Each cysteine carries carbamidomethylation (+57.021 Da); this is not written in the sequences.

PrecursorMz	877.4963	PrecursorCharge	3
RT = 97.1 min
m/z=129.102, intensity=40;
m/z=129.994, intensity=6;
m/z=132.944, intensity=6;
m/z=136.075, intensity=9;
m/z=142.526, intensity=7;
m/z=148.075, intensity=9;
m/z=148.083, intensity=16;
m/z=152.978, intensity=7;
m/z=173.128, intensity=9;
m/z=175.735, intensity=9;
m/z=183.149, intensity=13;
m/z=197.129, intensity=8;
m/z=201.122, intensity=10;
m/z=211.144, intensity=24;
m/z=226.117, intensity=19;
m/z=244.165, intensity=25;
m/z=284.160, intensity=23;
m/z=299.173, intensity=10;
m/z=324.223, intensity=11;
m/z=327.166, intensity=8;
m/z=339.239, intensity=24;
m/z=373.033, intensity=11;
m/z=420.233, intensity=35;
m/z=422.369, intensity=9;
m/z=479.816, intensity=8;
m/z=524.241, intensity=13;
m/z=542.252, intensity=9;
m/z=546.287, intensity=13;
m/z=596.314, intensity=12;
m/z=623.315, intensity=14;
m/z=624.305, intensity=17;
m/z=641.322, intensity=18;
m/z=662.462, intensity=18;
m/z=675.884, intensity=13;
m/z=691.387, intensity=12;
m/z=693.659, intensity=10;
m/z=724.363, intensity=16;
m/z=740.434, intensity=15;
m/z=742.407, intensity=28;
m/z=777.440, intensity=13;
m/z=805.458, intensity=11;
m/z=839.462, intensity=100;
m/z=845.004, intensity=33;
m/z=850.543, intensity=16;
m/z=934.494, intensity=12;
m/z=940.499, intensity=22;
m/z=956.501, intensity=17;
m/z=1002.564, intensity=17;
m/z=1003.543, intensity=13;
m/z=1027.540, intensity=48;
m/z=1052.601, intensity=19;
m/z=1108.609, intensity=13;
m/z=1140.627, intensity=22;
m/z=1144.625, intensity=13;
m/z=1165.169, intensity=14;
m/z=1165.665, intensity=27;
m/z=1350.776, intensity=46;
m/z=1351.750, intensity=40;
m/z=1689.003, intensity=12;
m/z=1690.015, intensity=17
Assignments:
244.165,y2 +PK
546.287,y5 +SSQ
742.407,y7 +PV
839.462,y8 +P
420.233,y8++
940.499,y9 +T
1027.540,y10 +S
1140.627,y11 +I
1350.776,y13 +PL
675.884,y13++
1689.003,y16 +PIK
845.004,y16++
1052.601,y20++
1165.169,y22++ +PQ
201.122,b2 +IS
129.102,y1-H2O
284.160,b3-H2O
724.363,b7-H2O
173.128,a2
183.149,internal-PI-CO
197.129,internal-VP
211.144,internal-PI
226.117,internal-PQ
327.166,internal-TPQ
339.239,internal-PIK
542.252,internal-PQTNT
641.322,internal-PQTNTV
662.462,internal-PIKPLI
1165.665,y22++ 13C
1690.015,y16 13C
Likeliest peptide: ISTPQTNTVPIKPLISTPPVSSQPK 0.99
Chemical formula: C118H200N30O37; Bond coverage: 12 of 24; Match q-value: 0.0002; Source protein: WW domain-containing adapter protein with coiled-coil (WAC, Q9BTA9); Measured neutral mass: 2629.467 Da; Residues the ladder does not order: I1-S2, P4-Q5, T6-V9, P10-K12, P13-L14, P19-V20, S21-Q23, P24-K25

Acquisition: The sample was taken from Homo sapiens. Conditions of this sample: strain: HEK293T; material: cells; genotype: 3x-FLAG empty vector; treatment: anti-FLAG pull-down; extract: anti-FLAG immunoprecipitation. Proteolysis: trypsin. Recorded with HCD fragmentation (instrument: Orbitrap Fusion).